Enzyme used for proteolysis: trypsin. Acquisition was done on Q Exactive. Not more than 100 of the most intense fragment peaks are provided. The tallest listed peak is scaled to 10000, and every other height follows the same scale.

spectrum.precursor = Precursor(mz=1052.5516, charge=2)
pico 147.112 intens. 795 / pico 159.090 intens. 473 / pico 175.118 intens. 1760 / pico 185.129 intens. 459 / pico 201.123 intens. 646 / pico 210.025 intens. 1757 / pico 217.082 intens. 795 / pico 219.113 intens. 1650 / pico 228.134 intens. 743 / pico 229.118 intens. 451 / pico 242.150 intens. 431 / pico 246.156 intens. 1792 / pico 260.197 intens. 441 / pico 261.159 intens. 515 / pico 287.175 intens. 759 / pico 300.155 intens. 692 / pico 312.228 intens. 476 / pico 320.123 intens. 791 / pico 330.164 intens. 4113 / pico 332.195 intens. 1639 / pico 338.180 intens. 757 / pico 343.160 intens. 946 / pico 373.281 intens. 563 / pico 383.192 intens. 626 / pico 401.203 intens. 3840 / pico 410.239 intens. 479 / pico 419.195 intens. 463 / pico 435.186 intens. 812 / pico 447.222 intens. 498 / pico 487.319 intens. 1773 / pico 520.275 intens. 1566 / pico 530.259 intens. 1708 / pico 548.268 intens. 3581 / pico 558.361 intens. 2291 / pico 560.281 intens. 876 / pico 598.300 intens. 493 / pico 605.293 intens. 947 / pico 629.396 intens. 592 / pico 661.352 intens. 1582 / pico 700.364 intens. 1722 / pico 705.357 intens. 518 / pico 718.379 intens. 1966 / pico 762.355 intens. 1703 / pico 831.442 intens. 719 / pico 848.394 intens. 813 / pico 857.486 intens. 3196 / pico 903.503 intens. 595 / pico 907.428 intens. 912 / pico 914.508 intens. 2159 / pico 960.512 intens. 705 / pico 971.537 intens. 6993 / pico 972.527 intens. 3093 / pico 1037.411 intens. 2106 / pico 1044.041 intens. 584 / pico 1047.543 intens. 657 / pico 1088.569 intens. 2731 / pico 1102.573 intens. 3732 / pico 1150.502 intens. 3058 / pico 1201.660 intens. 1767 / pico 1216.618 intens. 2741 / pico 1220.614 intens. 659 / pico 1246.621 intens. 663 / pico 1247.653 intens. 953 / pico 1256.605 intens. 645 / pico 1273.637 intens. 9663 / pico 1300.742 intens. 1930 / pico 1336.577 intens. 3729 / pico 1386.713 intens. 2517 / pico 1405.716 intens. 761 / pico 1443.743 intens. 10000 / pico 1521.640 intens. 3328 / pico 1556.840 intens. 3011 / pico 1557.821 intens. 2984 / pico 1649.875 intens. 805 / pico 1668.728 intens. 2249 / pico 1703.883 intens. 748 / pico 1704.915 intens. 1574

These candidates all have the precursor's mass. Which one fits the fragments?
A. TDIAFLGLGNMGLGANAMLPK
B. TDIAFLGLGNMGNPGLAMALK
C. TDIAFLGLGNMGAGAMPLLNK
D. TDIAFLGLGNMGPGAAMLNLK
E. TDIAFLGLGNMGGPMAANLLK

Best fit: E
Compare the matched b and y ions: 16 for A, 17 for B, 18 for C, 18 for D and 22 for E.

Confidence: high
What each peak is: 147.112 y1+ | 185.129 internal-IA | 201.123 internal-DI-CO | 217.082 b2+ | 219.113 internal-AF | 228.134 internal-NL | 229.118 internal-DI | 260.197 y2+ | 261.159 internal-FL | 300.155 internal-DIA | 330.164 b3+ | 332.195 internal-IAF | 373.281 y3+ | 383.192 b4-H2O+ | 401.203 b4+ | 447.222 internal-DIAF | 487.319 y4+ | 520.275 a5+ | 530.259 b5-H2O+ | 548.268 b5+ | 558.361 y5+ | 598.300 internal-PMAANL | 629.396 y6+ | 661.352 b6+ | 700.364 b7-H2O+ | 718.379 b7+ | 857.486 y8+ | 914.508 y9+ | 971.537 y10+ | 1044.041 precursor-NH3++ | 1102.573 y11+ | 1216.618 y12+ | 1256.605 y13-NH3+ | 1273.637 y13+ | 1386.713 y14+ | 1443.743 y15+ | 1556.840 y16+ | 1703.883 y17+